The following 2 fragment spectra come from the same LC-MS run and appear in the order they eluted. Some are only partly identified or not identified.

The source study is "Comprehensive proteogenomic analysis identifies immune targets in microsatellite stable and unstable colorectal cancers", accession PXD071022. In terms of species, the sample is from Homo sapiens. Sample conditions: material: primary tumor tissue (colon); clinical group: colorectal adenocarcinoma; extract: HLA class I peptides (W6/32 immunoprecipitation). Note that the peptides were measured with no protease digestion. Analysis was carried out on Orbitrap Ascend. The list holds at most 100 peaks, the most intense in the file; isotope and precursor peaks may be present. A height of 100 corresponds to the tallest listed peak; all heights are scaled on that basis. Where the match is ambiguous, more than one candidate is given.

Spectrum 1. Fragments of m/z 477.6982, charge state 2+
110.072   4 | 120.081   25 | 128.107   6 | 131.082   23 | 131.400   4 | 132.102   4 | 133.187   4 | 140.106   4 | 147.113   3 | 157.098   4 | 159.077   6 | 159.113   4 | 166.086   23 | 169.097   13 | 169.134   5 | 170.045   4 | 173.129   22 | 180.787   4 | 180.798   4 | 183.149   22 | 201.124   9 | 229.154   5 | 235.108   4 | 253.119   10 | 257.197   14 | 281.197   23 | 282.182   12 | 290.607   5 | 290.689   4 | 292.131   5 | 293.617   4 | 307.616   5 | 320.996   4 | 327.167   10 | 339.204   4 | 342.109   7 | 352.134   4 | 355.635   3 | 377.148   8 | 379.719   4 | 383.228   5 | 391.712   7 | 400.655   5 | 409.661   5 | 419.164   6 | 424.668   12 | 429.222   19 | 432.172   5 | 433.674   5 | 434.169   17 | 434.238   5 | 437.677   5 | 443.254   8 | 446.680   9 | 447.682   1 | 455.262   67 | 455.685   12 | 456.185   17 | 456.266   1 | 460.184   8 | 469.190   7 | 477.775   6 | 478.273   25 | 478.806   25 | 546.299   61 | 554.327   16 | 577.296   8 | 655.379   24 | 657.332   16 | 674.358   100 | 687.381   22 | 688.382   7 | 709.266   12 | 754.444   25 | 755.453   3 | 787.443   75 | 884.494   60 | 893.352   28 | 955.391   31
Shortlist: unknown
A peptide near this m/z would explain some peaks: APIQGSRNL, charge 2, m/z 478.27; its peaks: y1 at 132.102, b2 at 169.097, b3 at 282.182, y5 at 546.299, y6 at 674.358, y7 at 787.443, y8 at 884.494

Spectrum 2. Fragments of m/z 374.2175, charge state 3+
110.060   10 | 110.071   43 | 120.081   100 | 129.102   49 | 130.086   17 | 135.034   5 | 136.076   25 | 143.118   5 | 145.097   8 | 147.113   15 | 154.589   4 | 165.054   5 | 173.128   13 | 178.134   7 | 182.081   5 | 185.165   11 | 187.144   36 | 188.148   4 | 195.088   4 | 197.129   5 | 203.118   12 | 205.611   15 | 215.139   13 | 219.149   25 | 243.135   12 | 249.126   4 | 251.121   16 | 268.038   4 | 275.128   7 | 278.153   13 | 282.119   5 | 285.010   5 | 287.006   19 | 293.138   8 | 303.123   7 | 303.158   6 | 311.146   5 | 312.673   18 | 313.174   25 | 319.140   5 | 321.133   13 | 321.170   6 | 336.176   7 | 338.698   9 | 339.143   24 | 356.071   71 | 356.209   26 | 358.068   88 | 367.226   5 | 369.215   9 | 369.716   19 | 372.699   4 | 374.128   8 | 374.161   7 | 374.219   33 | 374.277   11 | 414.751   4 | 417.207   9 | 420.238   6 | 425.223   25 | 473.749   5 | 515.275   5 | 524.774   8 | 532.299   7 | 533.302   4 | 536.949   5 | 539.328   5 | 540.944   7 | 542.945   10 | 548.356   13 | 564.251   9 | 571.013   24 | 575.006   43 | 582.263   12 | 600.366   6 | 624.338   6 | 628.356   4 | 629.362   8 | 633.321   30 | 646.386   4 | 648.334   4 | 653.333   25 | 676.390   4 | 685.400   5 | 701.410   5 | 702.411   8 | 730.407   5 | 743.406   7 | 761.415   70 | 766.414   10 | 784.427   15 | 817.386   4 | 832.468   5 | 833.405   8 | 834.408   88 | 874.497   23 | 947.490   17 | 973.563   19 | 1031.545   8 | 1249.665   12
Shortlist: unidentified